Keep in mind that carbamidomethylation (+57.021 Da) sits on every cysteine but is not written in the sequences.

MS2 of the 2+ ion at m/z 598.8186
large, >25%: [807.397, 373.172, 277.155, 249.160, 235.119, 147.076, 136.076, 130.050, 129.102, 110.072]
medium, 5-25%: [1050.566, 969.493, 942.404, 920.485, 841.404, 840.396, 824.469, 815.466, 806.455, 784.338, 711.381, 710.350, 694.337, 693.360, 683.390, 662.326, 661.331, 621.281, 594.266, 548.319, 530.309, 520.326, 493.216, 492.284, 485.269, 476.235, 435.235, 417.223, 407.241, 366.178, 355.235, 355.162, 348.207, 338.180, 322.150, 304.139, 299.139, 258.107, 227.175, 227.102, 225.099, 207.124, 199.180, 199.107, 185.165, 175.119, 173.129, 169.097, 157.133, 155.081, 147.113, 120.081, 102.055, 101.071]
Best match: IYLPHSLPQ[Deamidated]Q
Conf.: very strong
Mass error: -0.9 ppm
Share of listed intensity explained: 65%
Measured neutral mass: 1195.623 Da
Marked peaks: 147.08 y1 | 373.17 y3 | 710.35 y6 | 807.40 y7 | 920.49 y8 | 277.16 b2 | 711.38 b6 | 824.47 b7 | 1050.57 b9 | 130.05 y1-NH3 | 258.11 y2-H2O | 355.16 y3-H2O | 806.46 b7-H2O | 249.16 a2 | 683.39 a6 | 199.11 internal PQ[Deamidated]-CO | 207.12 internal PH-CO | 225.10 internal HS | 227.10 internal PQ[Deamidated] | 235.12 internal PH | 304.14 internal PHS-H2O | 322.15 internal PHS | 338.18 internal HSL | 435.24 internal LPHS | 661.33 internal PHSLPQ[Deamidated] | 101.07 Imm-Q | 110.07 Imm-H | 136.08 Imm-Y

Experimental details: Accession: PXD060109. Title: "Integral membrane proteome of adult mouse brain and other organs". Sample source (organism): Mus musculus. Experimental condition: genotype: wild type; material: kidney; extract: integral membrane fraction (carbonate-extracted); time: adult. Proteins were cut into peptides with trypsin.